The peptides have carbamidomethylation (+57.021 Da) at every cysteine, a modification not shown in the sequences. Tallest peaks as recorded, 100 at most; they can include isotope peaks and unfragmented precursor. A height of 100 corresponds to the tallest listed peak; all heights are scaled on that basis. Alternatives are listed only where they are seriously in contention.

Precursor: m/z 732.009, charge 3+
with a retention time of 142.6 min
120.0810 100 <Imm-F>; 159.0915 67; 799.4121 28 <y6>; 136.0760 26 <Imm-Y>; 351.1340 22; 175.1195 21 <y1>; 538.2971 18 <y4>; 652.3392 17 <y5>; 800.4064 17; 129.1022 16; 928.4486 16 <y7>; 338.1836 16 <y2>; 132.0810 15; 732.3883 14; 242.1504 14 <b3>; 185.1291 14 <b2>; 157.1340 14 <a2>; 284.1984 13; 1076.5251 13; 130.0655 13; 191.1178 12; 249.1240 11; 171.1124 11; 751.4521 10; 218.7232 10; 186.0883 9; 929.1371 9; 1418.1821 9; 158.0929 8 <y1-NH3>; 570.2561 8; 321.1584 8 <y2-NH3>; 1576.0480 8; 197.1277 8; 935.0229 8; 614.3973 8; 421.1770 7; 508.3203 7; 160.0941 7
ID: LAGMTGTADTEAFEFNSIYR (confidence 0.90)
Modifications: none
Molecular formula: C96H144N24O33S
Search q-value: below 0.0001
Observed mass: 2193.005 Da

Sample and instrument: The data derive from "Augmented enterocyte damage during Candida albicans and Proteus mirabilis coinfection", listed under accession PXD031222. Species in the dataset: Candida albicans and Proteus mirabilis HI4320. Conditions of this sample: strain: HI4320; medium: KBM cell culture medium; treatment: none (unconditioned medium); time: 5 h. The enzyme used for digestion was trypsin. For these measurements the instrument was Q Exactive HF.